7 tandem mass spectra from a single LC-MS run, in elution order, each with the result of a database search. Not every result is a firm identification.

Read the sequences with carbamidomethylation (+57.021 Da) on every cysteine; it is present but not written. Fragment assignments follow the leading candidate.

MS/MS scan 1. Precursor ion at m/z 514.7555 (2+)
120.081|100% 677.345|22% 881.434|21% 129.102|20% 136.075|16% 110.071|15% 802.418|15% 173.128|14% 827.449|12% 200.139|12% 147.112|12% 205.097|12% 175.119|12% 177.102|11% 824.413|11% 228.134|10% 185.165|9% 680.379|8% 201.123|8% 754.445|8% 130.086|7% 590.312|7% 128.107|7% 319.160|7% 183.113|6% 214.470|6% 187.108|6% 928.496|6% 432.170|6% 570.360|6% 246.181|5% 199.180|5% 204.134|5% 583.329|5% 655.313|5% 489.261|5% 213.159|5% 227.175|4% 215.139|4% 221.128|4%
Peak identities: 147.112 [y1 +K] | 246.181 [y2 +V] | 489.261 [y4 +NE] | 677.345 [y6 +TS] | 824.413 [y7 +F] | 881.434 [y8 +G] | 205.097 [b2 +FG] | 129.102 [y1-H2O] | 130.086 [y1-NH3] | 177.102 [a2] | 432.170 [int TSNE] | 120.081 [imm. F]
Shortlist: {"FGFTSNEVK": "probable"}
Calculated mass: 1027.4975 Da
Intensity explained: 50%
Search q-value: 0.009
Residues the ladder does not order: T4-S5, N6-E7

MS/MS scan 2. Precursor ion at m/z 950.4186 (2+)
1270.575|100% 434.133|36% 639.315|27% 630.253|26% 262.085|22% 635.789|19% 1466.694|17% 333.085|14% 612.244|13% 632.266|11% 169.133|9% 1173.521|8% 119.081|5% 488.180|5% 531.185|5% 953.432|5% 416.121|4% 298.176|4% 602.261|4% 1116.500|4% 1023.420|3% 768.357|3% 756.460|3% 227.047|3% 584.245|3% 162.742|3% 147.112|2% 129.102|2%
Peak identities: -
Shortlist: unknown

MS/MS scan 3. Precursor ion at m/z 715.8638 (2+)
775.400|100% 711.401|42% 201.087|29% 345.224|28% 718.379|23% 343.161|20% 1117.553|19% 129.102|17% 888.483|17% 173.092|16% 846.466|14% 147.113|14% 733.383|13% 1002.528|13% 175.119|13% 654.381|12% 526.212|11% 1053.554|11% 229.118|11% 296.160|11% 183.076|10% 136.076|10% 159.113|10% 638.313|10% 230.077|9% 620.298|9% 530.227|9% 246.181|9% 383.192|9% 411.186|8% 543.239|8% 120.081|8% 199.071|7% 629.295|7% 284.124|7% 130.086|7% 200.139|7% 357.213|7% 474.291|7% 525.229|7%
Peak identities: 147.113 [y1 +K] | 246.181 [y2 +V] | 474.291 [y4 +VE] | 718.379 [y6 +PM(+15.99)] | 775.400 [y7 +G] | 1117.553 [y10 +ENV] | 201.087 [b2 +EA] | 129.102 [y1-H2O] | 130.086 [y1-NH3] | 357.213 [y3-H2O] | 654.381 [y6-CH4SO] | 711.401 [y7-CH4SO] | 1053.554 [y10-CH4SO] | 183.076 [b2-H2O] | 296.160 [b3-H2O] | 638.313 [b6-H2O] | 173.092 [a2] | 229.118 [int VE] | 343.161 [int ENV]
Shortlist: {"EALENVGPM(+15.99)VEVK": "secure"}
Calculated mass: 1429.7123 Da
Intensity explained: 62%
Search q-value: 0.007
Residues the ladder does not order: E1-A2, E4-V6, P8-M9, V10-E11

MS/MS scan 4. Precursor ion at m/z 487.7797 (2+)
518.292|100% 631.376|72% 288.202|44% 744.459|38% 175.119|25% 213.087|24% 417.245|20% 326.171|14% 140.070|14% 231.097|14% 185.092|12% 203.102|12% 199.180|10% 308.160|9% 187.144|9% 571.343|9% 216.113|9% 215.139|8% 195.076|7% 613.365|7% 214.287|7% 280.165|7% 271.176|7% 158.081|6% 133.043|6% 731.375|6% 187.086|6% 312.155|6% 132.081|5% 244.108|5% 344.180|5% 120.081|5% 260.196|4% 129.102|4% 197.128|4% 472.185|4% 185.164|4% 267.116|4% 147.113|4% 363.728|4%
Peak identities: 175.119 [y1 +R] | 288.202 [y2 +I] | 417.245 [y3 +E] | 518.292 [y4 +T] | 631.376 [y5 +L] | 744.459 [y6 +L] | 231.097 [b2 +ET] | 344.180 [b3 +L] | 271.176 [y2-NH3] | 613.365 [y5-H2O] | 363.728 [y6-H2O^2] | 213.087 [b2-H2O] | 326.171 [b3-H2O] | 203.102 [a2] | 187.144 [int TL-CO] | 197.128 [int TL-H2O] | 215.139 [int TL]
Shortlist: {"ETLLTEIR": "probable"}
Calculated mass: 973.5444 Da
Intensity explained: 73%
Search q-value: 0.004
Residues the ladder does not order: E1-T2

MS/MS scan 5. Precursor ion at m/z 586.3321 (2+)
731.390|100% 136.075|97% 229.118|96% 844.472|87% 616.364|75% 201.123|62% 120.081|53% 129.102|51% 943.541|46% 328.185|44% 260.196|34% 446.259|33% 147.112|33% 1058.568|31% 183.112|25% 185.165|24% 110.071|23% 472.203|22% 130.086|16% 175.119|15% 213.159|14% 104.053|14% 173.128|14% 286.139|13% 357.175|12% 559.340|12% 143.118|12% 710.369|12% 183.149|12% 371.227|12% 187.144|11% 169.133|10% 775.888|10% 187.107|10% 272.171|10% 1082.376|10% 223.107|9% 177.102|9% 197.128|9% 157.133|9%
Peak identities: 147.112 [y1 +K] | 260.196 [y2 +I] | 446.259 [y4 +DA] | 559.340 [y5 +I] | 616.364 [y6 +G] | 731.390 [y7 +D] | 844.472 [y8 +L] | 943.541 [y9 +V] | 1058.568 [y10 +D] | 229.118 [b2 +LD] | 328.185 [b3 +V] | 129.102 [y1-H2O] | 130.086 [y1-NH3] | 201.123 [a2] | 185.165 [int VL-CO] | 213.159 [int VL] | 286.139 [int LDG] | 357.175 [int GIDA]
Shortlist: {"LDVLDGIDAIK": "secure"}
Calculated mass: 1170.6496 Da
Intensity explained: 66%
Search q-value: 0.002
Residues the ladder does not order: D8-A9

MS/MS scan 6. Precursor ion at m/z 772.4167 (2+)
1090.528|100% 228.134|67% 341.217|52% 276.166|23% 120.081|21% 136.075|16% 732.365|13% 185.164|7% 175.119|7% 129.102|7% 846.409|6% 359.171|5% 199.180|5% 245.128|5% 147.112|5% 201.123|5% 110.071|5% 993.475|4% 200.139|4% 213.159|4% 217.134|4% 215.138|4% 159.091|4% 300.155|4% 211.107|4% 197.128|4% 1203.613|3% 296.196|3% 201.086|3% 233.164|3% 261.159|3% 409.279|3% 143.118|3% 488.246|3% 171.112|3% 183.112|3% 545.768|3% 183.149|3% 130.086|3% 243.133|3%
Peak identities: 175.119 [y1 +R] | 276.166 [y2 +T] | 488.246 [y4 +PD] | 732.365 [y6 +PF] | 846.409 [y7 +N] | 993.475 [y8 +F] | 1090.528 [y9 +P] | 545.768 [y9^2] | 1203.613 [y10 +I] | 228.134 [b2 +IN] | 341.217 [b3 +L] | 211.107 [b2-NH3] | 200.139 [a2] | 217.134 [int PF-CO] | 245.128 [int PF] | 359.171 [int PFN] | 120.081 [imm. F]
Shortlist: {"INLIPFNPFPDTR": "secure"}
Calculated mass: 1542.8195 Da
Intensity explained: 76%
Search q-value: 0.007
Residues the ladder does not order: I1-N2, P8-F9, P10-D11

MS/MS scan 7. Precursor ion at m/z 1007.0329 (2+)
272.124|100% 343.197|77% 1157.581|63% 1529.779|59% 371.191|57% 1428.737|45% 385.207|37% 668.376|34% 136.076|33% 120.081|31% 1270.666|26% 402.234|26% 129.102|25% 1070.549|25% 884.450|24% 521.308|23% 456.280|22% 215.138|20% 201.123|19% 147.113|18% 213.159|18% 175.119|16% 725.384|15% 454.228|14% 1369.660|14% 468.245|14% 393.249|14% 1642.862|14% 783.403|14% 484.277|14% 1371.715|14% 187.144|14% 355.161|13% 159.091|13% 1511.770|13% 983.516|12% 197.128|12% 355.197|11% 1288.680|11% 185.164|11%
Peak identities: 147.113 [y1 +K] | 393.249 [y3 +FV] | 521.308 [y5 +GA] | 668.376 [y6 +F] | 783.403 [y7 +D] | 884.450 [y8 +T] | 983.516 [y9 +V] | 1070.549 [y10 +S] | 1157.581 [y11 +S] | 272.124 [b3 +VGD] | 385.207 [b4 +I] | 129.102 [a2] | 187.144 [int IT-CO] | 197.128 [int IT-H2O] | 201.123 [int TV] | 215.138 [int IT] | 120.081 [imm. F]
Shortlist: {"VGDIITGTVSSVTDFGAFVK": "secure"}
Calculated mass: 2012.0466 Da
Intensity explained: 47%
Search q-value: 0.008
Residues the ladder does not order: V1-D3, I5-V9, G16-A17, F18-V19

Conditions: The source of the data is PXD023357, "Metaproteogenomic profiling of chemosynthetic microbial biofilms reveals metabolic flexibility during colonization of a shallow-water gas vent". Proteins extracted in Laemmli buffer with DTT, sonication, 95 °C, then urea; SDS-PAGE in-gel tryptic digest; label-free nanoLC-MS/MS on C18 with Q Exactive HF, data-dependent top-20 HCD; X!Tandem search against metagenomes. Sample details: organism: microbial mat metagenome (Epsilon- and Gammaproteobacteria); material: filamentous microbial biofilm; setting: shallow-water marine gas vent, about 3 m depth; extract: total protein, Laemmli buffer and urea, in-gel trypsin digest; method: label-free nanoLC-MS/MS, C18, Q Exactive HF, data-dependent acquisition. Proteolysis was carried out with trypsin.